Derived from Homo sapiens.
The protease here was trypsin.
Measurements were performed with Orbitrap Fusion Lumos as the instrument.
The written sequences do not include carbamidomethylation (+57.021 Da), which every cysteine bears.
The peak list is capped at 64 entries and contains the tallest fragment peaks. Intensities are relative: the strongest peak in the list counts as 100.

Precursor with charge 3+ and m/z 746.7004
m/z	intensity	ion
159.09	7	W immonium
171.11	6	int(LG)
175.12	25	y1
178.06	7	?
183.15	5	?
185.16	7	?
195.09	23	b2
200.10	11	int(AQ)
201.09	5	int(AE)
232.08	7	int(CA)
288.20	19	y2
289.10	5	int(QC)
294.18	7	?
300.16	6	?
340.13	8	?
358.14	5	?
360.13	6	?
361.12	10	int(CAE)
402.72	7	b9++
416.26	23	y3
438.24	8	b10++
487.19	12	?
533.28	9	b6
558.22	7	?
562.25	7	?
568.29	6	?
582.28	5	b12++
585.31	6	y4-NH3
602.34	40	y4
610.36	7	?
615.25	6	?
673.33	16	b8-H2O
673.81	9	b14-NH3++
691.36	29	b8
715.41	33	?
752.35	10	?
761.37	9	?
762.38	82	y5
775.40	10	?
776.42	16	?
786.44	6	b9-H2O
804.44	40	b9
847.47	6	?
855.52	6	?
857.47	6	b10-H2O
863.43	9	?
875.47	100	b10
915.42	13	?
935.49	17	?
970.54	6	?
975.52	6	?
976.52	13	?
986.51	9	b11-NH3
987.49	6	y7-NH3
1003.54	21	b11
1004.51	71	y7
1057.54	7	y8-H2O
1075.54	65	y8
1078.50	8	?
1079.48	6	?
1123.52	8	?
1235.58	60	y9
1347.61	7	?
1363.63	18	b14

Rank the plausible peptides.
GHPLGATGLAQCAELCWQLR
Assignment confidence: 99%

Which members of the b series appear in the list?
b2, b6, b8, b9, b10, b11, b12 and b14.

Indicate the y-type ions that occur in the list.
y1, y2, y3, y4, y5, y7, y8 and y9.